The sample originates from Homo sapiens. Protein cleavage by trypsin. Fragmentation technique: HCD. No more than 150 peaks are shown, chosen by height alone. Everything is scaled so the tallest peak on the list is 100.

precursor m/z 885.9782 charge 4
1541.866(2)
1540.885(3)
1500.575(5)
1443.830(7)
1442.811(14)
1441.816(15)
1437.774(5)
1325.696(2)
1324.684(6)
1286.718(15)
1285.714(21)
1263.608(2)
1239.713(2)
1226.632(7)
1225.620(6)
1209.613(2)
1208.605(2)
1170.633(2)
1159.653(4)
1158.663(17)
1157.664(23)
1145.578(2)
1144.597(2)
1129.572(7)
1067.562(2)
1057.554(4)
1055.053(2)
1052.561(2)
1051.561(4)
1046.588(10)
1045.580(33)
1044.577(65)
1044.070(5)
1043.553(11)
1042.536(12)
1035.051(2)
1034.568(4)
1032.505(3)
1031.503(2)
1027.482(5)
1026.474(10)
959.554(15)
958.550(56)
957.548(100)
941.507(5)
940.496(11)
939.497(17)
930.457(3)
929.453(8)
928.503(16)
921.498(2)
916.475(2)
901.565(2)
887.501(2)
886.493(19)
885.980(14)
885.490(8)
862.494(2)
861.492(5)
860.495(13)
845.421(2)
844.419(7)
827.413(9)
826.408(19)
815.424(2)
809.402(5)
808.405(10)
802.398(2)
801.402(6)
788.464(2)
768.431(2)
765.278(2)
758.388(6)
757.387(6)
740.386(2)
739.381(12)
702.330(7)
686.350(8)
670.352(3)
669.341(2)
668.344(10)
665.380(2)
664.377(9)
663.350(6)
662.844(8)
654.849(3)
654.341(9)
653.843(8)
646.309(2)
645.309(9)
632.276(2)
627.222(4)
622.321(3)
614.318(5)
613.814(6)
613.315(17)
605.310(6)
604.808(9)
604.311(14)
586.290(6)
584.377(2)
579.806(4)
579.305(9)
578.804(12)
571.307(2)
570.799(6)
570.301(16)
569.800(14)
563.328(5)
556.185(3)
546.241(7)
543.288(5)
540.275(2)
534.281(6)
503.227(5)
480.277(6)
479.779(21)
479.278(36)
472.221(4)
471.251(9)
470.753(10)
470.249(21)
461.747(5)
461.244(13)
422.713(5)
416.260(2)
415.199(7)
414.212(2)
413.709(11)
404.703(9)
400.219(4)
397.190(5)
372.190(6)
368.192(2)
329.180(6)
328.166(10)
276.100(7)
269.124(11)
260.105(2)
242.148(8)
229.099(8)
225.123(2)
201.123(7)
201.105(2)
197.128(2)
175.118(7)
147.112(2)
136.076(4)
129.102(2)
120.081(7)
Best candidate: M(+15.99)QPVTIASLQASVLPMVSMVGVQLSPPVTFQLR (almost certain)
Modified residues: oxidation on M1 | Monoisotopic mass: 3539.8918 Da | Error: -2.3 ppm | Intensity explained: 60% | Organism: Homo sapiens | Observed mass: 3539.884 Da
Explained peaks: y1 = 175.118, y3 = 416.260, y4 = 563.328, y5 = 664.377, y7 = 860.495, y8 = 957.548, y8²⁺ = 479.278, y9 = 1044.577, y10 = 1157.664, y11 = 1285.714, y13 = 1441.816, y14 = 1540.885, y19²⁺ = 1043.553, b2 = 276.100, b4 = 472.221, b6 = 686.350, b7 = 757.387, b8 = 844.419, y19-NH3²⁺ = 1035.051, b6-H2O = 668.344, b7-H2O = 739.381, b8-H2O = 826.408, b9-H2O = 939.497, b10-H2O = 1067.562, b12-H2O = 1225.620, b13-H2O = 1324.684, b14-H2O = 1437.774, prec⁴⁺ = 885.980, int. PV = 197.128, int. PM-CO = 201.105, int. VT = 201.123, int. PM = 229.099, int. LQ = 242.148, int. PMV = 328.166, int. SLQ = 329.180, int. ASLQ = 400.219, int. PMVS = 415.199, int. PMVSM = 546.241, int. PMVSMV = 645.309, int. PPVTFQ = 670.352, immonium F = 120.081, y8²⁺ M+1 = 479.779, y8²⁺ M+2 = 480.277, int. PMVSMV M+1 = 646.309, y5 M+1 = 665.380, b7-H2O M+1 = 740.386, b7 M+1 = 758.388, b8-H2O M+1 = 827.413, b8 M+1 = 845.421, y7 M+1 = 861.492, y7 M+2 = 862.494, b9-H2O M+1 = 940.496, b9-H2O M+2 = 941.507, y8 M+1 = 958.550, y8 M+2 = 959.554, y9 M+1 = 1045.580, y9 M+2 = 1046.588, y10 M+1 = 1158.663, b12-H2O M+1 = 1226.632, y11 M+1 = 1286.718, b13-H2O M+1 = 1325.696, y13 M+1 = 1442.811